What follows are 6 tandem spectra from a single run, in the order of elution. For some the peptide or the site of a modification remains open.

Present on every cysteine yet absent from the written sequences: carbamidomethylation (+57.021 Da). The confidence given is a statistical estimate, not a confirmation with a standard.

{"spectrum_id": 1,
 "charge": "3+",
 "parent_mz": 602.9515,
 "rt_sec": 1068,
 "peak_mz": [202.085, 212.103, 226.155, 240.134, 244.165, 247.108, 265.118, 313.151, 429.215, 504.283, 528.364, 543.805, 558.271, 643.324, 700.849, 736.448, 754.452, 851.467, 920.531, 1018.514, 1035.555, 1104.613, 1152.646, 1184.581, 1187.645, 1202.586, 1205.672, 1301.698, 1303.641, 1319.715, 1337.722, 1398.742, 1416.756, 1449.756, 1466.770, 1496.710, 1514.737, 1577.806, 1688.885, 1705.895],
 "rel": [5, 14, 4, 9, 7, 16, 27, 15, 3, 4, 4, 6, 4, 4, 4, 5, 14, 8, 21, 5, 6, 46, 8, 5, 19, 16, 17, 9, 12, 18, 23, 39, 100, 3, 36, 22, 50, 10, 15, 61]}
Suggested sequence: EYPNTPSPS(ph)PERKPK (0.98)
Theoretical neutral mass: 1805.8349 Da | Matched intensity: 59% | Precursor neutral mass: 1805.833 Da
Assignments: 212.103 int(PN) | 226.155 y2-18 | 244.165 y2 | 265.118 a2 | 313.151 int(PNT) | 504.283 y9-98^2+ | 528.364 y4 | 643.324 y11-18^2+ | 736.448 y6-18 | 754.452 y6 | 920.531 y8-98 | 1018.514 y8 | 1104.613 y10-98 | 1184.581 y10-18 | 1202.586 y10 | 1205.672 y11-98 | 1303.641 y11 | 1319.715 y12-98 | 1416.756 y13-98 | 1496.710 y13-18 | 1514.737 y13

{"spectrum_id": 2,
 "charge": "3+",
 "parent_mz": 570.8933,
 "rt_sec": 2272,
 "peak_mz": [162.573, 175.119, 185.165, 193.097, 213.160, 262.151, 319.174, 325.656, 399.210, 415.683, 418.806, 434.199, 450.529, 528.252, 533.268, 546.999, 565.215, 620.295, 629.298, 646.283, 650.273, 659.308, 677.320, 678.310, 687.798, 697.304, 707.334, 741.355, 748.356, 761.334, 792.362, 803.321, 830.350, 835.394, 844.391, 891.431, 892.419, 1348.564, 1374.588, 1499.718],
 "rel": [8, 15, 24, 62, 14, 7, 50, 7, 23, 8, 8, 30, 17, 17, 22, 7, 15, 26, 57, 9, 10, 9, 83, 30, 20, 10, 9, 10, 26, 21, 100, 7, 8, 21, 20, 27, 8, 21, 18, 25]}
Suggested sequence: GYTS(ph)DSEVYTEHSR (0.75); alternatively GYTSDS(ph)EVYTEHSR (0.20)
The peaks do not settle the modification site.
Precursor neutral mass: 1709.658 Da
Assignments (top candidate): 175.119 y1 | 193.097 a2 | 262.151 y2 | 399.210 y3 | 528.252 y4 | 565.215 parent-17^3+ | 629.298 y5 | 646.283 y11-98^2+ | 792.362 y6 | 891.431 y7

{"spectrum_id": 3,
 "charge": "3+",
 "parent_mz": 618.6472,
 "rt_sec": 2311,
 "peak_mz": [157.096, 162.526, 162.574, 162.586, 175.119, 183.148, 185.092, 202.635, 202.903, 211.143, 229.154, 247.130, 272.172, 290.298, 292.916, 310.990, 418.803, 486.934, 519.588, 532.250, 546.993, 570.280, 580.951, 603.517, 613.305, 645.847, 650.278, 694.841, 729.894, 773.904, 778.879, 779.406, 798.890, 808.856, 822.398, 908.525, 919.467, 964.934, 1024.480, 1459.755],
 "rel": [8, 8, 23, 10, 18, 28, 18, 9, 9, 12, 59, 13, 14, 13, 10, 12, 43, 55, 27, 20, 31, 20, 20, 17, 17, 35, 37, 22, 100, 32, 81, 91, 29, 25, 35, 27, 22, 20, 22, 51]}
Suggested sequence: LPSPAGSVKAS(ph)PELQHR (0.90)
Theoretical neutral mass: 1852.9197 Da | Matched intensity: 47% | Precursor neutral mass: 1852.920 Da
Assignments: 157.096 int(PS-28) | 175.119 y1 | 183.148 a2 | 185.092 int(PS) | 211.143 b2 | 519.588 y14^3+ | 580.951 y16^3+ | 645.847 y12-98^2+ | 694.841 y12^2+ | 729.894 y14-98^2+ | 778.879 y14^2+ | 779.406 y6 | 822.398 y15^2+ | 908.525 b10 | 919.467 y8-98

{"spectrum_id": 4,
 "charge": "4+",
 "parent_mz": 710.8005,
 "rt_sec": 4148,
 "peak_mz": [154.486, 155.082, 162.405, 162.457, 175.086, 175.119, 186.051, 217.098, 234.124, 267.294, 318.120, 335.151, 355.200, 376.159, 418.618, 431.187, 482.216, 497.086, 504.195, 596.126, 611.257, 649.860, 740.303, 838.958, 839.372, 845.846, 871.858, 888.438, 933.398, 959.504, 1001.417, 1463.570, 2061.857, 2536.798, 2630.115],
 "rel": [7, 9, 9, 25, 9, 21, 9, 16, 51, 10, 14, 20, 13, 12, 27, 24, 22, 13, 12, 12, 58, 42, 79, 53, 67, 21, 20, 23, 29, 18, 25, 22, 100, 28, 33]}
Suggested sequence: NFYSEHPEVHHMSQYDVEEFCR (0.90)
Theoretical neutral mass: 2839.1755 Da | Matched intensity: 40% | Precursor neutral mass: 2839.173 Da
Assignments: 175.119 y1 | 234.124 a2 | 318.120 y2-17 | 335.151 y2 | 482.216 y3 | 611.257 y4 | 740.303 y5 | 839.372 y6 | 1001.417 b16^2+ | 1463.570 y11

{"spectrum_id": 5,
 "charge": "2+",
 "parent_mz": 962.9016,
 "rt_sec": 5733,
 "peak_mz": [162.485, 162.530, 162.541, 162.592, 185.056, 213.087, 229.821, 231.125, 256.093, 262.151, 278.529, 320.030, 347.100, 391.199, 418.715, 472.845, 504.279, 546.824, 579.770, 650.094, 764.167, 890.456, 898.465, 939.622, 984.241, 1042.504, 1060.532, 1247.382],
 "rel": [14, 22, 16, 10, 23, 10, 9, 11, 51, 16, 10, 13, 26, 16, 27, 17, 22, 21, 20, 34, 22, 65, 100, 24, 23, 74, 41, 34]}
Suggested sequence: DCAYGSITS(ph)PTSTLESR (0.85); alternatively DCAYGSIT(ph)SPTSTLESR (0.05)
The peaks do not settle the modification site.
Theoretical neutral mass: 1923.7921 Da | Matched intensity: 24% | Precursor neutral mass: 1923.789 Da
Assignments (top candidate): 262.151 y2 | 347.100 b3 | 391.199 y3 | 504.279 y4 | 890.456 y8 | 1060.532 y10-98

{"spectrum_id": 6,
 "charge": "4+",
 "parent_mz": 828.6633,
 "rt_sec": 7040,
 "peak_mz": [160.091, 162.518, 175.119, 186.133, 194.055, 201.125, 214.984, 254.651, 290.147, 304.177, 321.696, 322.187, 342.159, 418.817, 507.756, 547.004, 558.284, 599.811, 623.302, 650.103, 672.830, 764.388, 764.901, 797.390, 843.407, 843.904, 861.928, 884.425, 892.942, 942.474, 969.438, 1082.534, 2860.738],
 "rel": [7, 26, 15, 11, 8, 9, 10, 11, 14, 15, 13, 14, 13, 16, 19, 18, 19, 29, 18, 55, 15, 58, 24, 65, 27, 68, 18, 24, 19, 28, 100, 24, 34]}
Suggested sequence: AIHGKDGKDYITEVVGSSMQLIGDHQLEDR (0.90)
Theoretical neutral mass: 3310.6252 Da | Matched intensity: 51% | Precursor neutral mass: 3310.624 Da
Assignments: 175.119 y1 | 290.147 y2 | 304.177 b3-18 | 322.187 b3 | 599.811 b11^2+ | 764.388 b14^2+ | 797.390 y6 | 843.407 y15^2+ | 884.425 y16-17^2+ | 892.942 y16^2+ | 942.474 y17^2+ | 969.438 y8 | 1082.534 y9

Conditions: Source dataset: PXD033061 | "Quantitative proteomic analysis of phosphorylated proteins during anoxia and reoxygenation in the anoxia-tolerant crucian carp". organism=Carassius carassius. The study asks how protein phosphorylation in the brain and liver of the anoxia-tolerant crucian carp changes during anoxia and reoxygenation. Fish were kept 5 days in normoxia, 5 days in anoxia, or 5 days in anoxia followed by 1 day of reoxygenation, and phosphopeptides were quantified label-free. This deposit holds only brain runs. Conditions of this sample: material: brain; extract: phosphopeptides (TiO2 enrichment). Peptides were produced with trypsin as the protease. Instrument | Q Exactive.